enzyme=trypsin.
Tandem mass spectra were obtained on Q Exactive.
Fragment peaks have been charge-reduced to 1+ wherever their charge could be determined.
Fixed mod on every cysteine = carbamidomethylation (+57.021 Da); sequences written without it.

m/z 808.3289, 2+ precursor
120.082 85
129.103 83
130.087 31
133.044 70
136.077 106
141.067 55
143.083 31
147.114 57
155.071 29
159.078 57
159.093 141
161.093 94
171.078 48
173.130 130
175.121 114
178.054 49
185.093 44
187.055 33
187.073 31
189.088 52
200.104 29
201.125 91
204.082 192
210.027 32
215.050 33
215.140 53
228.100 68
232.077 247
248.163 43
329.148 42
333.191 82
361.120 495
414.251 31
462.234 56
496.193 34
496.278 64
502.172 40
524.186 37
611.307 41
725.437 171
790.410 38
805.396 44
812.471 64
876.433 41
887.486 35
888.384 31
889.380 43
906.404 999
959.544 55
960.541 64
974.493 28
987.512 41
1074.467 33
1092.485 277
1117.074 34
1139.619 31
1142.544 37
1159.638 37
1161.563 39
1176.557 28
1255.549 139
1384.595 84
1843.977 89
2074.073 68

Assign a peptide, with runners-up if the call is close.
  CAEYWPSMEEGTR [99%]

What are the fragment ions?
y(1) = 175.121, y(3) = 333.191, y(4) = 462.234, y(8) = 906.404, y(9) = 1092.485, y(10) = 1255.549, y(11) = 1384.595, b(2) = 232.077, b(3) = 361.120, b(4) = 524.186, y(8)-NH3 = 889.380, y(9)-H2O = 1074.467, a(1) = 133.044, a(2) = 204.082, a(4) = 496.193, int GT-H2O = 141.067, int GT = 159.078, int PS = 185.093, int EG = 187.073, immonium Y = 136.077, immonium W = 159.093